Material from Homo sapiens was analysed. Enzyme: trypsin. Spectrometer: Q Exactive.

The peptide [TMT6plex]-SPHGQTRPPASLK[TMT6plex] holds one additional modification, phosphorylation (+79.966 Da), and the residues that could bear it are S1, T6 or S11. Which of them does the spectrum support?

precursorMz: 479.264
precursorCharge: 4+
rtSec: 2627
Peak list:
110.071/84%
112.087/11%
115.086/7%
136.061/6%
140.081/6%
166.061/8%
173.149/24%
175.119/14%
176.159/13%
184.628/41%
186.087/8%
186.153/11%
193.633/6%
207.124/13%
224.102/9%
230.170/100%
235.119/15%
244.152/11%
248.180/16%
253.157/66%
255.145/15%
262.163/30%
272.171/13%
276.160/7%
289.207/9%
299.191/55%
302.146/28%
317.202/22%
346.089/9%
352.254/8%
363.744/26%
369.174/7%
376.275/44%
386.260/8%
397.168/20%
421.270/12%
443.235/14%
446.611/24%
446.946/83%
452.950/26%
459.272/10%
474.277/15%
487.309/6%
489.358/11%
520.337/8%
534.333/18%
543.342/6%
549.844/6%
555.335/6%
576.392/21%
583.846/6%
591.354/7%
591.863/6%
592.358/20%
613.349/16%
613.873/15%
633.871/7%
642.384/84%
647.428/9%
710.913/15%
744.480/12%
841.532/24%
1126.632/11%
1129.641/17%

A fit to b1 at 397.168, y10++ at 642.384 and y11++ at 710.913 is obtained with S1 and not with T6. The observation of y3 at 576.392, y10++ at 642.384 and y6 at 841.532 is consistent with S1 and inconsistent with S11. The peptide is [TMT6plex]-S[Phospho]PHGQTRPPASLK[TMT6plex], with the modification on S1.

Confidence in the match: 99%
Fragment annotation: 230.170 = whole tag; 642.384 = y10++; 110.071 = Imm-H; 376.275 = y1; 841.532 = y6; 576.392 = y3; 397.168 = b1; 710.913 = y11++; 613.873 = y9++; 474.277 = y11+++; 443.235 = internal GQTR; 421.270 = y6++; 744.480 = y5; 489.358 = y2; 112.087 = Imm-R-NH3; 647.428 = y4; 369.174 = a1; 633.871 = y10-NH3++; 549.844 = y8++